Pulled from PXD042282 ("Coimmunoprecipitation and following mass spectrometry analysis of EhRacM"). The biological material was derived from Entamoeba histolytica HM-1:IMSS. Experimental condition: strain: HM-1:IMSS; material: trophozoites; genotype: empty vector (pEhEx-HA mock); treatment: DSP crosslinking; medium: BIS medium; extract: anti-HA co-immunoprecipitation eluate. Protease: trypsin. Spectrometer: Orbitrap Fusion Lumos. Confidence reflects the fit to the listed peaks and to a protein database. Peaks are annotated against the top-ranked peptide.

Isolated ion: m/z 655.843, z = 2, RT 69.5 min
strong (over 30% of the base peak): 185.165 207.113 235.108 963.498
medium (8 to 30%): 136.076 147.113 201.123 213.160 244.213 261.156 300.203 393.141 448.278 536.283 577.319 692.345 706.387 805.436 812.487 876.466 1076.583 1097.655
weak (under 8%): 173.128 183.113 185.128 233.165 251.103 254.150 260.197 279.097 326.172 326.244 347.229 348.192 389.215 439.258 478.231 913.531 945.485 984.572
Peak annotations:
y1	147.11
y2	260.20
y3	347.23
y4	448.28
y5	577.32
y6	692.35
y7	805.44
y8	876.47
y9	963.50
y10	1076.58
b2	235.11
b3	348.19
y9-H2O	945.49
a2	207.11
IS-CO internal	173.13
IS-H2O internal	183.11
AL internal	185.13
IS internal	201.12
Peptide matches: {"SFISALDETSLK": "99%"}
PTMs: none
Chemical formula: C58H95N13O21
Calculated monoisotopic mass: 1309.6765 Da
Organism: Entamoeba histolytica
Observed mass: 1309.671 Da
Stretches of unproven order: S1-F2
Likely co-fragmented peptide: IVLATPVEIIKN (2+), giving b2 213.16, y2 261.16, b3 326.24, y7 812.49, y8 913.53, y9 984.57, y10 1097.66